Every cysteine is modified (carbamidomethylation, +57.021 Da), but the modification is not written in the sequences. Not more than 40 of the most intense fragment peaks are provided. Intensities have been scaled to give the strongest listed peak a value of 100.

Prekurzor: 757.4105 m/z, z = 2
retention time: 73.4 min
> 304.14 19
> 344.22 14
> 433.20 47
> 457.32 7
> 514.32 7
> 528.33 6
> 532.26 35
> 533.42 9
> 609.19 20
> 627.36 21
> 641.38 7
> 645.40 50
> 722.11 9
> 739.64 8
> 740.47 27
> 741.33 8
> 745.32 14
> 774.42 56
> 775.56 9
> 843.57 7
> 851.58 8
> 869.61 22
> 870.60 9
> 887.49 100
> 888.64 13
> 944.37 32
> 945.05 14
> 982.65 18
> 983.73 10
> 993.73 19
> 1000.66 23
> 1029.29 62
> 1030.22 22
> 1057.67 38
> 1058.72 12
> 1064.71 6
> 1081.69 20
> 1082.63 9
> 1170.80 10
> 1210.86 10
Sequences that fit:
* VDELGLLELVEER - 0.99
Explained intensity: 70%
Bonds covered: 9 of 12
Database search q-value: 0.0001
Source protein: Uncharacterized protein (Tb06.26G9.580, Q587C2)
Location: 42-54
Measured neutral mass: 1512.806 Da
Peak annotations: {"y2": 304.14, "b3": 344.22, "y3": 433.20, "b4": 457.32, "y4": 532.26, "y4 13C": 533.42, "b6": 627.36, "y11-H2O^2": 641.38, "y5": 645.40, "b7": 740.47, "b7 13C": 741.33, "y6": 774.42, "y6 13C": 775.56, "b8-H2O": 851.58, "b8 or y7-H2O": 869.61, "y7": 887.49, "y7 13C": 888.64, "b9 or y8-H2O": 982.65, "y8": 1000.66, "y9": 1057.67, "y9 13C": 1058.72, "b10-NH3": 1064.71, "b10": 1081.69, "b10 13C": 1082.63, "y10": 1170.80}

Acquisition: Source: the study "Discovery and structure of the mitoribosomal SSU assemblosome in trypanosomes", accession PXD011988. The sample was obtained from Trypanosoma brucei brucei TREU927. Recorded for this sample: strain: TREU927; material: affinity-purified mitoribosomal small subunit assembly intermediate. Digested with trypsin. Data acquired on LTQ Orbitrap Elite. Low-resolution MS/MS; allow 0.5 m/z on fragment masses.